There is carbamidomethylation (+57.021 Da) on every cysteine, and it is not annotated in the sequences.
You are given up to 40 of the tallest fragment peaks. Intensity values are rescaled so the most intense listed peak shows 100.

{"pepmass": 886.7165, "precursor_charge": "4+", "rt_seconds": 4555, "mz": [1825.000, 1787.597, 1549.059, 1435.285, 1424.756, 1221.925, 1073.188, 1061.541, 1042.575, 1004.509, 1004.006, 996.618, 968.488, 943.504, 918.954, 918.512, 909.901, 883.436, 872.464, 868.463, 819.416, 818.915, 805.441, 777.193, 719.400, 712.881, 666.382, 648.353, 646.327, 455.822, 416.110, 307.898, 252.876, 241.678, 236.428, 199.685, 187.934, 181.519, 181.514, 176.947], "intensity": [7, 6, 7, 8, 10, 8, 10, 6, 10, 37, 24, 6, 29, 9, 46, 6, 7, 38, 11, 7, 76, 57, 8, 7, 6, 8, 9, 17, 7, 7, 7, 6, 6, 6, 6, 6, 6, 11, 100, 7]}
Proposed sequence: WSPGFLALAVDGPLLAVAEPEDLRAGCGVAPPAAR (0.90)
Protein: EF-hand domain-containing protein (CHLRE_16g693204v5, A0A2K3CSE6) | Species: Chlamydomonas reinhardtii | Neutral mass: 3542.837 Da | Residues the ladder does not order: W1-L8, D11-L14, P20-D22, L23-R35
Ion assignments: 819.416 = y16^2 iso1 | 818.915 = y16^2 | 918.954 = y18^2 | 883.436 = y17^2 | 1004.509 = y20^2 iso1 | 968.488 = y19^2 | 1004.006 = y20^2 | 648.353 = y13^2 | 872.464 = b8 | 1424.756 = b14 | 1042.575 = b10 | 943.504 = b9

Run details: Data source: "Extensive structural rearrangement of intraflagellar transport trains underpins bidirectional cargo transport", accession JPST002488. This sample is of Chlamydomonas reinhardtii origin. Experimental condition: strain: CC-4422 (dhc1b-3, mt+); genotype: dhc1b-3 temperature-sensitive dynein-2 heavy chain mutant; material: cilia; treatment: 34 °C for 10 hours, in situ DSSO cross-linking; medium: Tris-acetate-phosphate (TAP); extract: DSSO cross-linked peptides, size exclusion chromatography fraction; fraction: SEC B2. Digested with trypsin. The mass spectrometer was Orbitrap Eclipse.